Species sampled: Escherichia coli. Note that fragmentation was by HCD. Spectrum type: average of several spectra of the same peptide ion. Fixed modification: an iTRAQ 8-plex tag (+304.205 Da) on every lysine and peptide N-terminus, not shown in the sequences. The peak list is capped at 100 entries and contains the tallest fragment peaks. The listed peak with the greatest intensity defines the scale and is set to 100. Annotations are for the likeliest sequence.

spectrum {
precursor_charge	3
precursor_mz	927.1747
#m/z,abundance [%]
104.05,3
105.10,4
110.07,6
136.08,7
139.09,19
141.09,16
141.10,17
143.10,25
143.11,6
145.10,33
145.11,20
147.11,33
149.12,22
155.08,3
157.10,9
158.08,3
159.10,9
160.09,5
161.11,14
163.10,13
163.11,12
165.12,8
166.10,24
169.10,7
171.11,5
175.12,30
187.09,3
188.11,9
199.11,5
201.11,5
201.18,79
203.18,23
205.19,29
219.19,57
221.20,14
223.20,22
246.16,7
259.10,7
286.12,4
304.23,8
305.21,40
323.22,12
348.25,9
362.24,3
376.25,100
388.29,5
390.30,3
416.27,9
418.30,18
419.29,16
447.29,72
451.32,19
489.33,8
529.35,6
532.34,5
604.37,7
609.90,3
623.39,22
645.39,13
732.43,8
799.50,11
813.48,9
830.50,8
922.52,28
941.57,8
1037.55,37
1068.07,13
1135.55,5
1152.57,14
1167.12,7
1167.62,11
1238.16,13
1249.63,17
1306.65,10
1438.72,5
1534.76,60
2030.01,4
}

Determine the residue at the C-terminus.
It is arginine (R).

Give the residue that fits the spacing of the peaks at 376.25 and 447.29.
Between the peaks lies a gap of 71.04, matching alanine (A), for which the residue mass is 71.04.

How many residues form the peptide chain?
21 residues in total.

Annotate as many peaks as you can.
* 175.12 = y1 +R
* 246.16 = y2 +A
* 416.27 = y4 +GL
* 529.35 = y5 +I
* 922.52 = y8 +YMV
* 1037.55 = y9 +D
* 1152.57 = y10 +N(deam)
* 1249.63 = y11 +P
* 1306.65 = y12 +G
* 1534.76 = y14 +PM
* 1068.07 = y17^2 +PAK
* 1167.12 = y19^2 +PT
* 376.25 = b1 +A
* 447.29 = b2 +A
* 645.39 = b4 +PT
* 813.48 = b6 +PA
* 623.39 = b7^2 +K
* 1135.55 = y10-17
* 348.25 = a1
* 419.29 = a2
* 286.12 = internal PMG
* 799.50 = internal PTPAK
* 104.05 = imm M
* 136.08 = imm Y
* 305.21 = cleaved tag
* 1167.62 = y19^2+i

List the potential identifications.
1. AAPTPAKPMGPN(deam)DYMVIGLAR (confident, 99%)

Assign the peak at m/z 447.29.
m/z 447.29, ion b2, the first 2 residues (AA), charge 1+.

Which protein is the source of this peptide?
PTS system mannose-specific EIIAB component (manX, P69797), residues 148 to 168.

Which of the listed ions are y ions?
y1, y2, y4, y5, y8, y9, y10, y11, y12, y14, y17 and y19.

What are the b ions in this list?
b1, b2, b4, b6 and b7.